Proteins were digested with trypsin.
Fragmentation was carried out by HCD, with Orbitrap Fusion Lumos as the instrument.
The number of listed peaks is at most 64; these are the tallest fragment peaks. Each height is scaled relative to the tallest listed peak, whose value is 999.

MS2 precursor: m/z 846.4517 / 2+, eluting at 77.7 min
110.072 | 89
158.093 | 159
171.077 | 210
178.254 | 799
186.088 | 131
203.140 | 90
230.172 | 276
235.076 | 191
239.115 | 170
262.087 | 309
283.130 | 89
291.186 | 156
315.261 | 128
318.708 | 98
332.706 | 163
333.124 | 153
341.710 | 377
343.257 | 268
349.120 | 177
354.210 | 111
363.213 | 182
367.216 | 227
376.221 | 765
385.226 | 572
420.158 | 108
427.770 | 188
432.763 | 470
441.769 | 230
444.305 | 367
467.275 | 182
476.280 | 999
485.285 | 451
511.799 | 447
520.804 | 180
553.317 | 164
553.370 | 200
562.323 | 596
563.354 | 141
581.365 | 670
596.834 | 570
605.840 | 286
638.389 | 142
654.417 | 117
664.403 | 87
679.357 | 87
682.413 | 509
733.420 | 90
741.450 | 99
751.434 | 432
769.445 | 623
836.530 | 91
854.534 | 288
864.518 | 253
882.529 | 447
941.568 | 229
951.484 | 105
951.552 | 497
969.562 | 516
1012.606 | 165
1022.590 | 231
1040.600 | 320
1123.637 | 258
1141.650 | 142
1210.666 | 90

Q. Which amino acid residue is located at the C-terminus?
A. Leucine or isoleucine, written L/I.

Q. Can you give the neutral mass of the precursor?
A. 1690.889 Da = 2 × (m/z − 1.00728).

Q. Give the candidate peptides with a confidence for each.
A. [+229.1629]-LTHTSLSATSM[+15.9949]NAL (almost certain)

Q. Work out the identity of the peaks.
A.
| m/z | ion |
|---|---|
| 110.072 | immonium H |
| 158.093 | NA-28 internal |
| 186.088 | NA internal |
| 203.140 | y2 |
| 230.172 | intact tag |
| 235.076 | SM[+15.9949] internal |
| 239.115 | TH internal |
| 262.087 | M[+15.9949]N internal |
| 315.261 | a1 |
| 333.124 | M[+15.9949]NA internal |
| 343.257 | b1 |
| 349.120 | SM[+15.9949]N internal |
| 420.158 | SM[+15.9949]NA internal |
| 444.305 | b2 |
| 476.280 | b7-18^2+ |
| 485.285 | b7^2+ |
| 511.799 | b8-18^2+ |
| 520.804 | b8^2+ |
| 553.370 | a3 |
| 562.323 | b9-18^2+ |
| 563.354 | b3-18 |
| 581.365 | b3 |
| 605.840 | b10-18^2+ |
| 654.417 | a4 |
| 664.403 | b4-18 |
| 679.357 | b11-18^2+ |
| 682.413 | b4 |
| 741.450 | a5 |
| 751.434 | b5-18 |
| 769.445 | b5 |
| 854.534 | a6 |
| 864.518 | b6-18 |
| 882.529 | b6 |
| 941.568 | a7 |
| 951.552 | b7-18 |
| 969.562 | b7 |
| 1012.606 | a8 |
| 1022.590 | b8-18 |
| 1040.600 | b8 |
| 1123.637 | b9-18 |
| 1141.650 | b9 |
| 1210.666 | b10-18 |

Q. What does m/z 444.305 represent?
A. Assignment for m/z 444.305: b2, i.e. the first 2 residues (LT), charge 1+.

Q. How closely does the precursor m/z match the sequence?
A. Error +7.4 ppm vs. calculated m/z 846.4454.